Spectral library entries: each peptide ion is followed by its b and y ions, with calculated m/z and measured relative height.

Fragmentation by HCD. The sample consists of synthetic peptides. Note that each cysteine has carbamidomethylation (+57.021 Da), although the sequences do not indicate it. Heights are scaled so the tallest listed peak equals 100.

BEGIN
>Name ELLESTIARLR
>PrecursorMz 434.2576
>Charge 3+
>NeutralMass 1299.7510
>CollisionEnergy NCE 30
M/Z, int, annotation
175.12, 9, y1
243.13, 12, b2
258.17, 3, y4(2+)
288.20, 2, y2
314.72, 3, y5(2+)
365.24, 8, y6(2+)
408.76, 81, y7(2+)
473.28, 100, y8(2+)
515.34, 3, y4
529.82, 83, y9(2+)
586.36, 6, y10(2+)
628.43, 2, y5
816.51, 2, y7
END

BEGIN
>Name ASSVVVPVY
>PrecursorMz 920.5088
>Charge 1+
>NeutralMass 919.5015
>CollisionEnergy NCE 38
M/Z, int, annotation
159.08, 14, b2
182.08, 7, y1
246.11, 20, b3
281.15, 34, y2
345.18, 100, b4
378.20, 59, y3
444.25, 30, b5
477.27, 7, y4
END

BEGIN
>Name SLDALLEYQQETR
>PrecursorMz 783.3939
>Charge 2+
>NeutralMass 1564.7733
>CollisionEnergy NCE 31
M/Z, int, annotation
175.12, 7, y1
201.12, 22, b2
276.17, 15, y2
316.15, 57, b3
387.19, 48, b4
405.21, 7, y3
500.27, 23, b5
533.27, 15, y4
533.76, 2, y8(2+)
613.36, 6, b6
661.33, 21, y5
742.40, 3, b7
824.39, 61, y6
953.43, 93, y7
1066.52, 100, y8
1161.58, 2, b10
1179.60, 27, y9
1250.64, 11, y10
1365.66, 14, y11
END

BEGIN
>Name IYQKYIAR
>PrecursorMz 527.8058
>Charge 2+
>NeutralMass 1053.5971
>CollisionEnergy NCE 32
M/Z, int, annotation
175.12, 11, y1
246.16, 7, y2
277.15, 18, b2
325.70, 4, y5(2+)
359.24, 10, y3
389.73, 9, y6(2+)
405.21, 6, b3
471.26, 57, y7(2+)
522.30, 57, y4
650.40, 76, y5
778.46, 100, y6
941.52, 26, y7
END

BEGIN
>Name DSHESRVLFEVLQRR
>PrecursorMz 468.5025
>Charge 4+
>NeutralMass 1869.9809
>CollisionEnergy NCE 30
M/Z, int, annotation
175.12, 17, y1
203.07, 12, b2
230.14, 2, y3(2+)
286.68, 3, y4(2+)
316.52, 2, y7(3+)
331.22, 1, y2
336.22, 50, y5(2+)
340.13, 14, b3
356.65, 12, b6(2+)
400.74, 7, y6(2+)
406.19, 7, b7(2+)
439.27, 3, y10(3+)
459.28, 3, y3
462.73, 8, b8(2+)
468.28, 94, y11(3+)
469.17, 10, b4
474.27, 26, y7(2+)
511.29, 100, y12(3+)
530.82, 11, y8(2+)
536.26, 5, b9(2+)
556.98, 81, y13(3+)
566.30, 3, b14(3+)
580.35, 9, y9(2+)
585.99, 9, y14(3+)
600.79, 13, b10(2+)
650.32, 2, b11(2+)
END

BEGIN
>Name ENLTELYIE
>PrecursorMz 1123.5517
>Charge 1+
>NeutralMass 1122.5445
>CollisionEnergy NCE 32
M/Z, int, annotation
148.06, 4, y1
244.09, 100, b2
261.14, 31, y2
357.18, 86, b3
458.22, 54, b4
587.27, 56, b5
700.35, 69, b6
863.41, 32, b7
END

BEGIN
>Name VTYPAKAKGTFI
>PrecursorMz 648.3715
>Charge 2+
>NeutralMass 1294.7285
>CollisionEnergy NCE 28
M/Z, int, annotation
132.10, 2, y1
201.12, 25, b2
279.17, 11, y2
364.19, 1, b3
437.24, 1, y4
466.78, 81, y9(2+)
548.31, 66, y10(2+)
565.33, 7, y5
582.82, 2, b11(2+)
598.84, 17, y11(2+)
636.37, 11, y6
764.47, 9, y7
835.50, 14, y8
859.50, 2, b8
916.53, 2, b9
932.56, 100, y9
1017.57, 4, b10
1095.62, 19, y10
1196.67, 3, y11
END